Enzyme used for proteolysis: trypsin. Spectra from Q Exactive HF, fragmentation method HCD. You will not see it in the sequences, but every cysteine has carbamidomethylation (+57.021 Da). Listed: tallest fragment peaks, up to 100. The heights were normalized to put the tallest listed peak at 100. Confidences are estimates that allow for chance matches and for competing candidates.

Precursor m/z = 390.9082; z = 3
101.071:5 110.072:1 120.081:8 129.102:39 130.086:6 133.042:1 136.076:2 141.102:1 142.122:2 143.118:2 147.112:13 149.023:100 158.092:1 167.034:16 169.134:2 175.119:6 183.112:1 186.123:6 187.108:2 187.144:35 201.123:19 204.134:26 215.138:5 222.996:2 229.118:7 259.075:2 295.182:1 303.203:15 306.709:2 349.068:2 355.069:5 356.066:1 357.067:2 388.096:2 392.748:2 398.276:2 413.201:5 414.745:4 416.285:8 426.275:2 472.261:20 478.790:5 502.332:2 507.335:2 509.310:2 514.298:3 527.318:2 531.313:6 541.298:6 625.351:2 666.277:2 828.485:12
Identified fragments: y1 +K 147.11, y2 +G 204.13, y3 +V 303.20, y4 +L 416.29, y5 +D 531.31, y8 +PSL 828.49, y8^2 414.75, y9^2 +K 478.79, b2 +TL 215.14, b5 +KPS 527.32, y1-18 129.10, y1-17 130.09, y2-18 186.12, y2-17 187.11, y4-18 398.28, b5-18 509.31, a2 187.14, int. PSLD 413.20, int. PSLDLV 625.35
Ranking: {"TLKPSLDLVGK": 0.99}
PTMs: none
Calculated mass: 1169.7020 Da
Precursor error: +0.7 ppm
Explained intensity: 46%
Backbone bonds with an ion: 8 of 10
Residues whose order the peaks leave open: T1-L2, P4-S5